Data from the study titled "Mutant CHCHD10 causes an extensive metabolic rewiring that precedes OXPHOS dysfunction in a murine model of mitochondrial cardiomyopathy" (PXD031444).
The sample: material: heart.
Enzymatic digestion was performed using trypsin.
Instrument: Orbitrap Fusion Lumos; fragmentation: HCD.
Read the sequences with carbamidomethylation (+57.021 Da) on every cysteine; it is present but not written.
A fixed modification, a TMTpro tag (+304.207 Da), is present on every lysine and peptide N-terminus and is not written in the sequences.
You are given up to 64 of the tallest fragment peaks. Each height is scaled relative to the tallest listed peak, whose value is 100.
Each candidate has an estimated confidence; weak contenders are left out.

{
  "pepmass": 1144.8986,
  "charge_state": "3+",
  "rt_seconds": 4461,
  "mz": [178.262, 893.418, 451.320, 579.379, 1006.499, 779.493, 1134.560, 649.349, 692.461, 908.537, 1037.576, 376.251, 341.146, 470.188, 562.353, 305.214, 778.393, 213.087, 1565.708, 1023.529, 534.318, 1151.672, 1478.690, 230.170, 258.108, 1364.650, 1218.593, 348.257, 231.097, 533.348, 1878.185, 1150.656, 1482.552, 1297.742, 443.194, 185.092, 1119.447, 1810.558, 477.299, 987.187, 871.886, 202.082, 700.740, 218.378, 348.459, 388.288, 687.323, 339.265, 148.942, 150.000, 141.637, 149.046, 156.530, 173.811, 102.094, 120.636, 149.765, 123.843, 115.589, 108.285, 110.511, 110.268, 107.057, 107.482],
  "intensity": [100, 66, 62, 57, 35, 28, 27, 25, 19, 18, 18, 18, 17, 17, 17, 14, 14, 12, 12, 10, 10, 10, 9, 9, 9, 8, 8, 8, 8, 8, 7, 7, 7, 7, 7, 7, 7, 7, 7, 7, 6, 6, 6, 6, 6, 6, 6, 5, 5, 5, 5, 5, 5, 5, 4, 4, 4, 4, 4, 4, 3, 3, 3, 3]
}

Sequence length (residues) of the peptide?
Residue count: 25.

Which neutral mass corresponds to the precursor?
With 1.00728 as the proton mass, (m/z − 1.00728) × 3 = 3431.674 Da.

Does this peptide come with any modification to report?
No, nothing to report.

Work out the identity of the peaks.
451.320,y1 +K
579.379,y2 +Q
692.461,y3 +L
779.493,y4 +S
908.537,y5 +E
1037.576,y6 +E
1150.656,y7 +L
1297.742,y8 +F
376.251,b1 +A
477.299,b2 +T
534.318,b3 +G
649.349,b4 +D
778.393,b5 +E
893.418,b6 +D
1006.499,b7 +L
1134.560,b8 +Q
1364.650,b10 +TE
1478.690,b11 +N
1565.708,b12 +S
562.353,y2-NH3
1218.593,b9-NH3
348.257,a1
185.092,int(SP)
202.082,int(NS)
213.087,int(PD)
231.097,int(TE)
258.108,int(QE)
341.146,int(PDQ)
470.188,int(PDQE)
305.214,tag ion

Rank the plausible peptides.
ATGDEDLQTENSPDQETFLEESLQK - almost certain

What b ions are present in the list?
b1, b2, b3, b4, b5, b6, b7, b8, b10, b11 and b12.

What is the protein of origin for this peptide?
Isoform 3 of Titin (Ttn, A2ASS6-3), residues 3752 to 3776.

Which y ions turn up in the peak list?
y1, y2, y3, y4, y5, y6, y7 and y8.

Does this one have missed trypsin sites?
Count: 0.